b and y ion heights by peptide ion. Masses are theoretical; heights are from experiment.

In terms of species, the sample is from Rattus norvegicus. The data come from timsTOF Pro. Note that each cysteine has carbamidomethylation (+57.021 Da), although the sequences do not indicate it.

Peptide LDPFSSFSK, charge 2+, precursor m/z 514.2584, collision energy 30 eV
229.118 62 b(2)
468.245 100 y(4)
555.277 73 y(5)
702.346 40 y(6)
799.398 59 y(7)
914.425 45 y(8)

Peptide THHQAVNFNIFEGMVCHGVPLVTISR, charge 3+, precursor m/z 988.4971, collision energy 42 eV
239.114 73 b(2)
375.235 36 y(3)
376.173 74 b(3)
504.231 55 b(4)
539.822 61 y(10)++
575.268 40 b(5)
575.351 40 y(5)
619.837 65 y(11)++
669.372 80 y(12)++
674.337 54 b(6)
719.847 30 b(12)++
748.357 51 b(13)++
763.403 22 y(14)++
785.488 68 y(7)
788.380 53 b(7)
827.924 33 y(15)++
901.458 59 y(16)++
935.448 33 b(8)
941.578 20 y(9)
1011.957 74 b(17)++
1015.022 100 y(18)++
1049.491 7 b(9)
1078.637 26 y(10)
1088.556 78 y(19)++
1090.002 68 b(19)++
1138.528 17 b(20)++
1145.577 74 y(20)++
1162.575 46 b(10)
1195.111 50 y(21)++
1230.630 16 y(22)++
1238.667 23 y(11)
1244.604 33 b(22)++
1309.644 28 b(11)
1363.189 36 y(24)++

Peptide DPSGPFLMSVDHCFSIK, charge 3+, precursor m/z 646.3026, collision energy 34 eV
213.087 50 b(2)
300.119 35 b(3)
357.140 63 b(4)
396.197 72 y(6)++
612.281 51 y(10)++
654.328 35 y(5)
668.823 91 y(11)++
714.346 33 b(7)
742.357 62 y(12)++
790.884 100 y(13)++
791.387 80 y(6)
819.394 36 y(14)++
845.386 41 b(8)
862.910 53 y(15)++
906.414 66 y(7)
1092.514 19 y(9)
1223.555 36 y(10)

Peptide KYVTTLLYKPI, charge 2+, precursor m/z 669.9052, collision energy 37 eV
229.155 91 y(2)
292.166 77 b(2)
357.250 56 y(3)
391.234 99 b(3)
520.313 49 y(4)
593.329 55 b(5)
706.413 29 b(6)
819.497 100 b(7)
847.529 28 y(7)
948.576 54 y(8)
982.561 28 b(8)
1047.645 62 y(9)
1110.656 37 b(9)
1210.708 67 y(10)

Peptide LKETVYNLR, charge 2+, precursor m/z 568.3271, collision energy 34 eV
288.203 34 y(2)
371.229 37 b(3)
402.246 55 y(3)
565.309 13 y(4)
571.345 51 b(5)
664.378 38 y(5)
734.408 6 b(6)
765.425 51 y(6)
894.468 100 y(7)
961.535 13 b(8)
1022.563 34 y(8)

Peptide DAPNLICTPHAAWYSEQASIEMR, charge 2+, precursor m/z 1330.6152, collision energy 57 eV
511.251 100 b(5)
624.335 50 b(6)
1050.488 89 y(9)
1213.552 85 y(10)
1399.631 91 y(11)

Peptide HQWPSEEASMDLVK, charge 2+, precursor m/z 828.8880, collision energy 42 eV
266.125 100 b(2)
359.265 19 y(3)
452.204 25 b(3)
692.365 43 y(6)
763.402 48 y(7)
892.444 38 y(8)
1108.519 52 y(10)
1183.484 45 b(10)
1205.572 24 y(11)

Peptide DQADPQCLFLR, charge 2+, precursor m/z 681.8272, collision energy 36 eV
315.130 71 b(3)
430.157 37 b(4)
435.271 51 y(3)
548.355 95 y(4)
655.268 49 b(6)
708.386 48 y(5)
815.299 46 b(7)
836.445 100 y(6)
933.497 96 y(7)
1048.524 64 y(8)
1075.451 36 b(9)
1119.562 44 y(9)